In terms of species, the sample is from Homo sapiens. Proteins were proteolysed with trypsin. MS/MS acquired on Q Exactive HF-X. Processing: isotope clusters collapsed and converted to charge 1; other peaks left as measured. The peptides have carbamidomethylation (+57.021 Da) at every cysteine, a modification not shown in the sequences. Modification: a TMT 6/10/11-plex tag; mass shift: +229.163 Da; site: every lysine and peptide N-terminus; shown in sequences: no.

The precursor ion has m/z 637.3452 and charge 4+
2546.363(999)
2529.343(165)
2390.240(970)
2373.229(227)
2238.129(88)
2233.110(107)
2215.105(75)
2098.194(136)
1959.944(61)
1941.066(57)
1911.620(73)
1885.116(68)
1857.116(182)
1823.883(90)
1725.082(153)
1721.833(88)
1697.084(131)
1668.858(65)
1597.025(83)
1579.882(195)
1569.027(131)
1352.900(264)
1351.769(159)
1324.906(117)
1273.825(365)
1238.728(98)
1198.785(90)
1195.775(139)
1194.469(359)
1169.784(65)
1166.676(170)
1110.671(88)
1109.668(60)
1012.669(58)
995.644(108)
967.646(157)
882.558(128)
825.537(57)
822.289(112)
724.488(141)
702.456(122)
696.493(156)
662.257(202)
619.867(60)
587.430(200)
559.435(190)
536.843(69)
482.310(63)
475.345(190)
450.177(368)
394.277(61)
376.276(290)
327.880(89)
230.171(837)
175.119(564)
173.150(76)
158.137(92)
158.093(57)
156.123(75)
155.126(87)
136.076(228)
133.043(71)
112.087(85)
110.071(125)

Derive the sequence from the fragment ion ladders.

Precursor neutral mass is 2545.352 Da (m/z 637.3452, charge state 4+).

y series, read from the C-terminus, beginning at water plus a proton (19.018):
y1 175.119: +156.101 = R
y3 450.177: +275.058 = a mass that would fit C(+57.02) + D
y5 662.257: +212.080 = a mass that would fit D + P
y6 822.289: +160.032 = C(+57.02)
y ion 1194.469: +372.180 = residues not identified by this step
y ion 1721.833: +527.364 = residues not identified by this step
y ion 1959.944: +238.111 = a mass that would fit H + T
From the end of the y ladder to the whole peptide (MH+): 586.41 = K(+229.16) with the terminal +229.16

Start at 1.007 (a proton) and follow the b series from the N-terminus:
b1 587.430: +586.423 = K(+229.16) with the terminal +229.16
b2 724.488: +137.058 = H
b3 825.537: +101.049 = T
b4 882.558: +57.021 = G
b5 995.644: +113.086 = L/I
b6 1352.900: +357.256 = K(+229.16)
b8 1597.025: +244.125 = a mass that would fit F + P, or L/I + M
b9 1725.082: +128.057 = Q
b10 1885.116: +160.034 = C(+57.02)

Partial sequence: KHTGLK[244.125]QC[212.080][275.058]R. Mass does not tell L from I, so L stands for either.

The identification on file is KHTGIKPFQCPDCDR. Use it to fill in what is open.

Gap 244.125 -> PF (244.121)
Gap 212.080 -> PD (212.080)
Gap 275.058 -> C[+57.0215]D (275.058)
Peptide mass: 2545.350 Da (calculated).

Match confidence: high, 99%
Explained peaks: {"imm(H)": 110.071, "imm(R-17)": 112.087, "imm(C(cam))": 133.043, "y1-17": 158.093, "y1": 175.119, "whole tag": 230.171, "y3": 450.177, "a1": 559.435, "b1": 587.430, "y5": 662.257, "a2": 696.493, "b2": 724.488, "y6": 822.289, "b3": 825.537, "b4": 882.558, "a5": 967.646, "b5": 995.644, "y9": 1194.469, "a6": 1324.906, "b6": 1352.900, "a8": 1569.027, "b8": 1597.025, "a9": 1697.084, "y12": 1721.833, "b9": 1725.082, "a10": 1857.116, "b10": 1885.116, "y14": 1959.944, "p": 2546.363}